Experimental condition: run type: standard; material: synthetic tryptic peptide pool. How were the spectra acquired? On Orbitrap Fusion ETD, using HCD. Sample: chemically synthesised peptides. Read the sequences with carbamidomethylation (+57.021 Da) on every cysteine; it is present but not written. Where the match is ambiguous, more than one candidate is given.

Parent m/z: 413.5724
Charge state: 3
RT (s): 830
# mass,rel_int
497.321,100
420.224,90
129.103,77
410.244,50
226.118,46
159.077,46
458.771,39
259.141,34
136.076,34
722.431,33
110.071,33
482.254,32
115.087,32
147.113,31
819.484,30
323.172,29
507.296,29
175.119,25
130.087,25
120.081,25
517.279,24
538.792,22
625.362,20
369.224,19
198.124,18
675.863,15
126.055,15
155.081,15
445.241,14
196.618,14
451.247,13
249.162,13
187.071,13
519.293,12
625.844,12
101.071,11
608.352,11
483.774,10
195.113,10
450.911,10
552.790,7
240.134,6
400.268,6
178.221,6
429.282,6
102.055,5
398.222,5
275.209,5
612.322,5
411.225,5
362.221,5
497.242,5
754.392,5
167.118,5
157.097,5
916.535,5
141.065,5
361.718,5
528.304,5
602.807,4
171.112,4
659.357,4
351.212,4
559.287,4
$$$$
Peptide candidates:
1) PQPPPPQPPRK	confident
Mods: none
Formula: C57H91N17O14
Calculated monoisotopic mass: 1237.6931 Da
Matched intensity: 55%
Bonds covered: 7 of 10
Observed mass: 1237.695 Da
Termini: one end was not made by the enzyme
Order not fixed by the main ion series: P1-Q2, P6-Q7, P9-R10
Annotated peaks: 497.321: y4, 420.224: b4, 129.103: y1-H2O, 410.244: y7(2+), 226.118: b2, 458.771: y8(2+), 722.431: y6, 147.113: y1, 819.484: y7, 323.172: b3, 507.296: y9(2+), 130.087: y1-NH3, 517.279: b5, 198.124: a2, 249.162: y4(2+), 101.071: imm(Q), 608.352: y5-NH3, 195.113: internal-PP, 400.268: y3, 167.118: internal-PP-CO, 916.535: y8, 361.718: y6(2+), 351.212: internal-PPR